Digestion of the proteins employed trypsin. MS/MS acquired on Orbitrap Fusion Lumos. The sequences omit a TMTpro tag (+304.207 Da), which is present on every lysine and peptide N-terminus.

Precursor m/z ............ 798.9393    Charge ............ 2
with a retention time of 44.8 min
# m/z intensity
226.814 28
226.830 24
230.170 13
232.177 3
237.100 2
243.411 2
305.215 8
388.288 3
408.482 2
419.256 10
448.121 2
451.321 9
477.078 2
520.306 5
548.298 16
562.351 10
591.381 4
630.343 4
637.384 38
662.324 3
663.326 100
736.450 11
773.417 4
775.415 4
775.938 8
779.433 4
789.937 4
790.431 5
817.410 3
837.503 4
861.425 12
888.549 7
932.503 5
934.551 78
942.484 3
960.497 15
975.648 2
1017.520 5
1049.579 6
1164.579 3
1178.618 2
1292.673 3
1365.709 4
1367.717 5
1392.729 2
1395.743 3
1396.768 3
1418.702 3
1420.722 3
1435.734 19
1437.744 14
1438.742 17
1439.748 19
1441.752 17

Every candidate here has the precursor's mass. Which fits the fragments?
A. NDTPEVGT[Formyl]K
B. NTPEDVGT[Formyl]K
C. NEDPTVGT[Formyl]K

(C)
The counts of b and y ions that match are 8 for A, 9 for B and 13 for C.

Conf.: 90%
Labelled peaks:
y1 451.321
y3 637.384
y4 736.450
y5 837.503
y6 934.551
y7 1049.579
y8 1178.618
b1 419.256
b2 548.298
b3 663.326
b5 861.425
b6 960.497
b7 1017.520
y2-H2O 562.351
b6-H2O 942.484
a2 520.306
a6 932.503
parent-H2O²⁺ 789.937
parent-NH3²⁺ 790.431
intact tag 305.215